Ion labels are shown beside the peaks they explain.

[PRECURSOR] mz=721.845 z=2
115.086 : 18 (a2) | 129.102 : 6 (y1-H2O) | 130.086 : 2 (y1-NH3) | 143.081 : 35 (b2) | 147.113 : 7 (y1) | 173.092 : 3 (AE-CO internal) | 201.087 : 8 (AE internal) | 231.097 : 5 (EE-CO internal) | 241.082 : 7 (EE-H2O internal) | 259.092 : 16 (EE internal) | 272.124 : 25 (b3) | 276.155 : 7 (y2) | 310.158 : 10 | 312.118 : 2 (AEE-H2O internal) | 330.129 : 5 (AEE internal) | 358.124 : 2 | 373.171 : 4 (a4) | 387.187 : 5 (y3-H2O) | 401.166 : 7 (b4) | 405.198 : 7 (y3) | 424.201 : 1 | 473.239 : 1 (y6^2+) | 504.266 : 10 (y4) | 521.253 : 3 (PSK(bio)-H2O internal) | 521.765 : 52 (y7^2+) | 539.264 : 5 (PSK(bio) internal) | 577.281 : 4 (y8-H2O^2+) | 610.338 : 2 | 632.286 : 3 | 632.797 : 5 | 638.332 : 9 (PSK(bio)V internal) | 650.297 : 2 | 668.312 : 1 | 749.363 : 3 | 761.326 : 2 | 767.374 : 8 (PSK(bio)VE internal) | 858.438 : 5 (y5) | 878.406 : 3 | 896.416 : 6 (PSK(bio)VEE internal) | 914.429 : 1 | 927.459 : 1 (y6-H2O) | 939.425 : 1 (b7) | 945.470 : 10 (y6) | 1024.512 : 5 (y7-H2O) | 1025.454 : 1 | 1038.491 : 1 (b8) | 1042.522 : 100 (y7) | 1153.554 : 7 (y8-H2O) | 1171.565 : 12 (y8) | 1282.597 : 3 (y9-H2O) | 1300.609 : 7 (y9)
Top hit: AAEEPSK(bio)VEEK (0.90)
Modifications: biotinylation on K7; Chemical formula: C61H99N15O23S; Share of listed intensity explained: 92%; Taxon: Homo sapiens; Residues whose order the peaks leave open: none

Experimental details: organism=Homo sapiens. Enzyme used for proteolysis: trypsin. Fragmentation was carried out by HCD.